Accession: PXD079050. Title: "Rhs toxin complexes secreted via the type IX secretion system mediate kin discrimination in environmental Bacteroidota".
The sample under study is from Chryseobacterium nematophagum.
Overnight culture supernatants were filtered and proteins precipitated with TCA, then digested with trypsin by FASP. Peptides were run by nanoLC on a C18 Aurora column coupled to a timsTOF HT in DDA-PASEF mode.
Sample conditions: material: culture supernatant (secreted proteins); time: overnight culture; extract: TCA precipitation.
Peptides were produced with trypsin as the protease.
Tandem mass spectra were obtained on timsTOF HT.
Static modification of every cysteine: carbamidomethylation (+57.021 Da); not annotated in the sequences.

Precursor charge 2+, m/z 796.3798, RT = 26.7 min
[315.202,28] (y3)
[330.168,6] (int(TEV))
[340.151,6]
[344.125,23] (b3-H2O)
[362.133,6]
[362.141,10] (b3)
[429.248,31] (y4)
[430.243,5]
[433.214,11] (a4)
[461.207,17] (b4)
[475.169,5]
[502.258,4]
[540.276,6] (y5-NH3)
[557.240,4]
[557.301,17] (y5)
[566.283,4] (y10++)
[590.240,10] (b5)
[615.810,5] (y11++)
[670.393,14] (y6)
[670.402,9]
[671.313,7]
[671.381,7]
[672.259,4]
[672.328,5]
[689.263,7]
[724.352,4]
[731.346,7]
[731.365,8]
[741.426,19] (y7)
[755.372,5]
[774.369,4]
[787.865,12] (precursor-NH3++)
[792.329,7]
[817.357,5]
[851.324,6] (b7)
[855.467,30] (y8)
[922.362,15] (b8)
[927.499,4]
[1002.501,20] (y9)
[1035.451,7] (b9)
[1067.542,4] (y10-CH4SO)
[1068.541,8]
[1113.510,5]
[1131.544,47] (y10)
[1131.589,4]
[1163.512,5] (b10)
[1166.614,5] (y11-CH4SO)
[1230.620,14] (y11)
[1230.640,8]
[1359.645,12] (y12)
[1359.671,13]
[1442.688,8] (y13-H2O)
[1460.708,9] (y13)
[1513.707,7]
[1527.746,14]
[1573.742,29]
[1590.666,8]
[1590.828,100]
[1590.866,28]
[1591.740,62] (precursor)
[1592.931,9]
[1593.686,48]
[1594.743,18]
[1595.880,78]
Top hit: MTEVEM[+15.9949]NAIQNPAK, 99%
Mods: oxidation on M6 | Theoretical neutral mass: 1590.7382 Da | Error: +4.3 ppm | Intensity explained: 48% | Protein: Uncharacterized protein (D1632_03640, A0A3M7LEC0) | Species: Chryseobacterium nematophagum | Neutral mass: 1590.745 Da | Residues whose order the peaks leave open: P12-K14